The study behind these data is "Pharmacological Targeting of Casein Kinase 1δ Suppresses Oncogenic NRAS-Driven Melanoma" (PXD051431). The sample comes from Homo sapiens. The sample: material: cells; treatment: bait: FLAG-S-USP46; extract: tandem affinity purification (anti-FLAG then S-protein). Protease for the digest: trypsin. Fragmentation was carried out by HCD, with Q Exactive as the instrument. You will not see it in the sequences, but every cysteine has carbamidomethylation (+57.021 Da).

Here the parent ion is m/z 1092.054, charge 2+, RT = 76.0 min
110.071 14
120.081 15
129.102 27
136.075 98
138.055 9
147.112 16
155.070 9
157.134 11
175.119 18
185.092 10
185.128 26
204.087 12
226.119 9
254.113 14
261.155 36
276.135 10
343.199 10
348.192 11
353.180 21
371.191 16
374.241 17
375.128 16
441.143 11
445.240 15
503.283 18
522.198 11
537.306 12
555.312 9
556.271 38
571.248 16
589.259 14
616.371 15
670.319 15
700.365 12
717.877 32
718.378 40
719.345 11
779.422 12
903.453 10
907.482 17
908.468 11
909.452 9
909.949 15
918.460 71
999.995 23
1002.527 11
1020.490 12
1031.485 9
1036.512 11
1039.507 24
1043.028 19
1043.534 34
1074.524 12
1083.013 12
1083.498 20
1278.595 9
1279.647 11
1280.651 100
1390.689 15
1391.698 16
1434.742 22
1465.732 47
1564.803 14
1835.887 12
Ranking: {"ALYPSSVGQPFQ[Deamidated]GAYLEINK": "highly likely, 95%"}
Calculated monoisotopic mass: 2182.0946 Da | Intensity explained: 63% | Backbone bonds with an ion: 14 of 19 | Organism: Homo sapiens | Residues whose order the peaks leave open: A1-L2, G8-Q9, P10-F11, G13-A14
Annotation:
110.071 14 ?
120.081 15 imm F
129.102 27 y1-H2O
136.075 98 imm Y
138.055 9 ?
147.112 16 y1
155.070 9 ?
157.134 11 a2
175.119 18 ?
185.092 10 internal PS
185.128 26 b2
204.087 12 ?
226.119 9 internal QP
254.113 14 ?
261.155 36 y2
276.135 10 ?
343.199 10 ?
348.192 11 b3
353.180 21 ?
371.191 16 internal PSSV
374.241 17 y3
375.128 16 ?
441.143 11 ?
445.240 15 b4
503.283 18 y4
522.198 11 ?
537.306 12 ?
555.312 9 ?
556.271 38 internal PSSVGQ
571.248 16 ?
589.259 14 ?
616.371 15 y5
670.319 15 ?
700.365 12 b7-H2O
717.877 32 ?
718.378 40 b7
719.345 11 ?
779.422 12 y6
903.453 10 b9
907.482 17 y8
908.468 11 ?
909.452 9 y17-H2O++
909.949 15 y17-NH3++
918.460 71 y17++
999.995 23 y18++
1002.527 11 ?
1020.490 12 ?
1031.485 9 ?
1036.512 11 y9
1039.507 24 ?
1043.028 19 ?
1043.534 34 ?
1074.524 12 ?
1083.013 12 ?
1083.498 20 ?
1278.595 9 ?
1279.647 11 ?
1280.651 100 y11
1390.689 15 y12-H2O
1391.698 16 y12-NH3
1434.742 22 ?
1465.732 47 y13
1564.803 14 y14
1835.887 12 y17